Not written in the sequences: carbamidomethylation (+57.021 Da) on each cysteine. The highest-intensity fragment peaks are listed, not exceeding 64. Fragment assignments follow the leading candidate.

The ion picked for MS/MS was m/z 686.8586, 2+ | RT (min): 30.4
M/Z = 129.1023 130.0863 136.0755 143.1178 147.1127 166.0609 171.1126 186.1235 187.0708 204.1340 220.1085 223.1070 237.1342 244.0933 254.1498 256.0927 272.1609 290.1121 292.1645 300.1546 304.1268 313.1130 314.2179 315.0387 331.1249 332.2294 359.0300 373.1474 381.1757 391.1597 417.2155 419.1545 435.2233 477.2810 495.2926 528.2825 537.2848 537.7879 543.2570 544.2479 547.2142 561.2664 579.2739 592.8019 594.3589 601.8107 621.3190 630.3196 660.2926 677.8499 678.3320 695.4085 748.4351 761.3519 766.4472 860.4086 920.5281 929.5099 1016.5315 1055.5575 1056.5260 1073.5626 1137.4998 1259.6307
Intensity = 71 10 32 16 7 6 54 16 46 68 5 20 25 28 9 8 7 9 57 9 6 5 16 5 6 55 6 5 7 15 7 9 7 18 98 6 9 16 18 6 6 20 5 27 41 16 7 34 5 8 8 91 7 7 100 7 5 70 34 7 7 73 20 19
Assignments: 129.1023 -> y1-H2O, 130.0863 -> y1-NH3, 136.0755 -> Y immonium, 143.1178 -> a2, 147.1127 -> y1, 171.1126 -> b2, 186.1235 -> y2-H2O, 187.0708 -> internal GE, 204.1340 -> y2, 244.0933 -> internal GEG, 272.1609 -> a3, 292.1645 -> internal YK, 300.1546 -> b3, 314.2179 -> y3-H2O, 331.1249 -> internal GEGS, 332.2294 -> y3, 435.2233 -> internal YATV, 477.2810 -> y4-H2O, 495.2926 -> y4, 528.2825 -> y10-H2O^2+, 537.2848 -> y10^2+, 592.8019 -> y11-H2O^2+, 594.3589 -> y5, 601.8107 -> y11^2+, 630.3196 -> y12^2+, 660.2926 -> b7-H2O, 677.8499 -> precursor-H2O^2+, 695.4085 -> y6, 748.4351 -> y7-H2O, 761.3519 -> b8-H2O, 766.4472 -> y7, 860.4086 -> b9-H2O, 929.5099 -> y8, 1016.5315 -> y9, 1055.5575 -> y10-H2O, 1056.5260 -> y10-NH3, 1073.5626 -> y10, 1259.6307 -> y12
Peptide: LGEGSYATVYKGK
Confidence: high, 99%
Modified residues: none
Elemental formula: C62H97N15O20
Monoisotopic mass: 1371.7034 Da
Share of listed intensity explained: 82%
Backbone bonds with an ion: 12 of 12
Source protein: Cyclin-dependent kinase 14 (CDK14, O94921)
Location: 141-153
Protein's organism: Homo sapiens
Residues the ladder does not order: none

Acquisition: Organism(s): Homo sapiens. The proteins had been digested by trypsin. Frag. method: HCD.